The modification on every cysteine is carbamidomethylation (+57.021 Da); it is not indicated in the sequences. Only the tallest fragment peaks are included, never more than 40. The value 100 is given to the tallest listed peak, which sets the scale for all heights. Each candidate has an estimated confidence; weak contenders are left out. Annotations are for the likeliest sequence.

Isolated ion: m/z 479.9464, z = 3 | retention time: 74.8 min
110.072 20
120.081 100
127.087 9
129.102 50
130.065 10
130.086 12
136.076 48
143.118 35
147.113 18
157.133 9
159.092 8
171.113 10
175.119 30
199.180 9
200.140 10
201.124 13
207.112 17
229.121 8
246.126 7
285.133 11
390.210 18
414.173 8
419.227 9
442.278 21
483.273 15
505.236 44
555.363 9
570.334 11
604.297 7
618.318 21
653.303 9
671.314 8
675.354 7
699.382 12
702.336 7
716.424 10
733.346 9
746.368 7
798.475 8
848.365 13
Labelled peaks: 143.118 (a2) | 171.113 (b2) | 175.119 (y1) | 442.278 (y4) | 555.363 (y5) | 570.334 (y10++) | 798.475 (y7)
Possible identities:
  VAQPMLDKIPLGR - 0.99
Calculated mass: 1436.8174 Da; Mass error: +0.0 ppm; Matched intensity: 18%; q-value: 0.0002; Protein: Death domain-containing protein (GEV33_011212, A0A8J6L931); Location: 948-960; Measured neutral mass: 1436.817 Da; Residues the ladder does not order: V1-A2, P4-L6, D7-K8, P10-G12

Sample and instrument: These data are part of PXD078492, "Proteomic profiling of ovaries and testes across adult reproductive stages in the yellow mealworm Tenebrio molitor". Sample from Tenebrio molitor. Experimental condition: material: ovary; time: 1 days post-eclosion. The enzyme used for digestion was trypsin. Note that the data were acquired on Q Exactive HF with HCD fragmentation.